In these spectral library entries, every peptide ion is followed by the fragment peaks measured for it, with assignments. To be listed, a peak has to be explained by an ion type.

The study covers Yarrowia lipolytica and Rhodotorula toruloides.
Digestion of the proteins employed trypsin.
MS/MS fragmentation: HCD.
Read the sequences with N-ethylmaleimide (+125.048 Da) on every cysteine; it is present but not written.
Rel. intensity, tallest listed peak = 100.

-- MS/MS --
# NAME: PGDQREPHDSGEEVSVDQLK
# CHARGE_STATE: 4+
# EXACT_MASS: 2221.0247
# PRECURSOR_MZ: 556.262
peak	Mass	Relative	annotation
1	159.111	8	internal-VS-CO
2	187.106	4	internal-VS
3	244.092	3	internal-DQ
4	260.194	3	y2
5	270.107	5	b3
6	345.194	3	y6++
7	388.255	2	y3
8	435.852	5	b12+++
9	459.213	4	b8++
10	478.866	9	b13+++
11	503.281	22	y4
12	516.727	7	b9++
13	540.900	2	b15+++
14	551.759	3	parent-H2O++++
15	560.244	5	b10++
16	588.753	7	b11++
17	602.350	15	y5
18	644.273	3	b12-H2O++
19	653.275	37	b12++
20	683.310	6	b6
21	689.381	53	y6
22	708.790	7	b13-H2O++
23	717.797	100	b13++
24	767.331	14	b14++
25	788.447	6	y7
26	801.840	10	b15-H2O++
27	810.843	4	b15++
Certainty: 0.99